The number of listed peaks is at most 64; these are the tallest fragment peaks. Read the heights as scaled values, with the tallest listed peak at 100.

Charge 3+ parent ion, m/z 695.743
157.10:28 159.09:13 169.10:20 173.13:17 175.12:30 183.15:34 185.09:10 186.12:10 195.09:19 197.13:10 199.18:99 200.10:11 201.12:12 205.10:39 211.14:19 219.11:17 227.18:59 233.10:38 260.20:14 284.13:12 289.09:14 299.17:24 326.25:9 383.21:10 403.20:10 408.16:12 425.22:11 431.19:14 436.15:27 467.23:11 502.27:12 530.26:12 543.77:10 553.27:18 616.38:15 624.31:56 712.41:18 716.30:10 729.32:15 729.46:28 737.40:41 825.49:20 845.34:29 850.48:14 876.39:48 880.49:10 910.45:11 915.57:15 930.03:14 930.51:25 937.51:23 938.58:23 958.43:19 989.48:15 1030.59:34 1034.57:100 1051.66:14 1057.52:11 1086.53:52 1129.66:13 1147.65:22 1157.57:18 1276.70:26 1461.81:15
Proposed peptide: IIVAQVK(+57.02)ELPSLIAQSYR, probable, 90%
Formula: C95H161N25O27
Calculated mass: 2084.1994 Da
Backbone bonds with an ion: 13 of 17
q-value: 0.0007
Observed mass: 2084.207 Da
Order not shown by the fragments: A4-V6, S16-Y17
Assignments: y1 175.12; y3 425.22; y4 553.27; y5 624.31; y6 737.40; y7 850.48; y8 937.51; y9 1034.57; y10 1147.65; y11 1276.70; y12 1461.81; y15^2 880.49; y16^2 930.03; b2 227.18; b3 326.25; b8 938.58; b9 1051.66; a2 199.18; int PS-CO 157.10; int SL-CO 173.13; int LP-CO 183.15; int PS 185.09; int AQ 200.10; int SL 201.12; int LP 211.14; int VAQ 299.17

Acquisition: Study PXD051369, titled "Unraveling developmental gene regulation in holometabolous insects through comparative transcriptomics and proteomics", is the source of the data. Sample: Bombyx mori. The sample: material: whole animal; time: pupa, day 3 post-pupation; stage: pupa. Protease for the digest: trypsin. Run on Orbitrap Exploris 480, fragmented with HCD.